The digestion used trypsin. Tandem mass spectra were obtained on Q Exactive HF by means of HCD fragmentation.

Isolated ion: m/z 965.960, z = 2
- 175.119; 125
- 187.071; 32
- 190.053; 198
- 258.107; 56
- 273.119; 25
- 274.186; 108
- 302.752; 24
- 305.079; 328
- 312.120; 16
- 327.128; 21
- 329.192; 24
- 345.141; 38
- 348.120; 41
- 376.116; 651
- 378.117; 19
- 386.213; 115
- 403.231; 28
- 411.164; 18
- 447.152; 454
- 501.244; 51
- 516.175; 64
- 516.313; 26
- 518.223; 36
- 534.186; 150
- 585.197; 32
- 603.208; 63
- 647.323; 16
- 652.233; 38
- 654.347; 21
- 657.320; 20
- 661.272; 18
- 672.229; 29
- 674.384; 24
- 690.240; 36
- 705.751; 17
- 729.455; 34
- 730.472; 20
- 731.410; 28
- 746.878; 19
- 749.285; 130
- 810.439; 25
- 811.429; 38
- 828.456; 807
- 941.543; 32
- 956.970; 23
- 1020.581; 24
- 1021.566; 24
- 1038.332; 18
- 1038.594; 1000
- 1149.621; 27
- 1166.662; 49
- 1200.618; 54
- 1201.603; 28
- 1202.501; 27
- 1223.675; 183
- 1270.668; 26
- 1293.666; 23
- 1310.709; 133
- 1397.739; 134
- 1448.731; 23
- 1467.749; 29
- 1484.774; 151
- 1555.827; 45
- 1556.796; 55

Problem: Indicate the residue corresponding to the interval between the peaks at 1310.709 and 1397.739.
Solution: gap=87.030; residue=serine (S); residue mass=87.032

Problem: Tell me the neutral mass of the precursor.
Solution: (m/z − 1.00728) × 2 = 1929.905 Da.

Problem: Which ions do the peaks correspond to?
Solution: y_1 +R = 175.119 | y_2 +V = 274.186 | y_3 +E = 403.231 | y_4 +L = 516.313 | y_6 +GT = 674.384 | y_7 +G = 731.410 | y_8 +P = 828.456 | y_9 +L = 941.543 | y_10 +P = 1038.594 | y_11 +Q = 1166.662 | y_12 +G = 1223.675 | y_13 +S = 1310.709 | y_14 +S = 1397.739 | y_15 +S = 1484.774 | b_1 +[+42.0106]-M[+15.9949] = 190.053 | b_2 +D = 305.079 | b_3 +A = 376.116 | b_4 +A = 447.152 | b_5 +S = 534.186 | y_8-18 = 810.439 | y_8-17 = 811.429 | y_10-18 = 1020.581 | y_10-17 = 1021.566 | y_11-17 = 1149.621 | y_13-17 = 1293.666 | y_15-17 = 1467.749 | b_3-64 = 312.120 | b_5-18 = 516.175 | b_6-18 = 603.208 | b_7-18 = 690.240 | a_3 = 348.120 | DA internal = 187.071 | DAA internal = 258.107 | SGQ internal = 273.119 | DAAS internal = 345.141

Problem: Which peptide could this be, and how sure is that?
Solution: [+42.0106]-M[+15.9949]DAASSSGQPLPGGTLEVR
Probability correct: 0.99

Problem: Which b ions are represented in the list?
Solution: b1, b2, b3, b4 and b5.

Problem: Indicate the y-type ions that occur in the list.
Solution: y1, y2, y3, y4, y6, y7, y8, y9, y10, y11, y12, y13, y14 and y15.